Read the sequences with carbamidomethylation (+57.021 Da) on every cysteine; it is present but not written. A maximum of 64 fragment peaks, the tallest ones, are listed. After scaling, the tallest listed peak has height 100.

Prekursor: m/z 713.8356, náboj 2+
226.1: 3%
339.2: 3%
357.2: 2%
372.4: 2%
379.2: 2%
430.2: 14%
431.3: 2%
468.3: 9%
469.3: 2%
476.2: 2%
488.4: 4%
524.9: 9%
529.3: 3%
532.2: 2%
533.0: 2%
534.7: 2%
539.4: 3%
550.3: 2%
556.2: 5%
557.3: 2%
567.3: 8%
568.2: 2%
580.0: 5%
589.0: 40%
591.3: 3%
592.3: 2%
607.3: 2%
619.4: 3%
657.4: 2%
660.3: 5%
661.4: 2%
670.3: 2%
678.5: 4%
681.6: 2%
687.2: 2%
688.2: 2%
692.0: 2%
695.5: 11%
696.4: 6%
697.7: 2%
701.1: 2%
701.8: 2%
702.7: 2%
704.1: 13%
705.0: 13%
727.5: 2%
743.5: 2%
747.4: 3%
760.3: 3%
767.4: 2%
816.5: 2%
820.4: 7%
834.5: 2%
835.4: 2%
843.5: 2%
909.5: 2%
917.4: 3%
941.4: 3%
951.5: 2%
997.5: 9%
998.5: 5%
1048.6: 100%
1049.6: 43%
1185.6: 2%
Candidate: SYKPMCMVPASR (secure, 99%)
Modified residues: only the fixed ones; Error: -0.0 ppm; Explained intensity: 60%; Bonds covered: 7 of 11; From protein: Putative copper assimilation accessory protein (CTR3, A8IAT7); Residues: 553-564; Species: Chlamydomonas reinhardtii; Observed mass: 1425.657 Da; Residues the ladder does not order: S1-Y2, P9-R12
Matched peaks: 430.2 y4, 431.3 y4 13C, 524.9 y9^2, 529.3 y5, 589.0 y10^2, 660.3 y6, 661.4 y6 13C, 820.4 y7, 951.5 y8, 997.5 b8, 998.5 b8 13C, 1048.6 y9, 1049.6 y9 13C

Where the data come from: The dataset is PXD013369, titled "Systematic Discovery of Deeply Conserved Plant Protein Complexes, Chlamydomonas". Source species: Chlamydomonas reinhardtii. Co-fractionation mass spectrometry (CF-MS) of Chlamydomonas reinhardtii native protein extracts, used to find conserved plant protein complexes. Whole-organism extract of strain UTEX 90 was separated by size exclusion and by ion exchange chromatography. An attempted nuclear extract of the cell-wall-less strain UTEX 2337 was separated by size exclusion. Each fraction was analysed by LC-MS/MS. Sample conditions: run type: fraction series; strain: UTEX 2337 (cell wall-less); material: whole cells; extract: nuclear extract (CelLytic PN kit); method: size exclusion fractionation (BioSep-SEC-s4000), Orbitrap Fusion; fraction: 27. Digestion protease: trypsin. Fragment masses are of low resolution, good to about 0.5 m/z.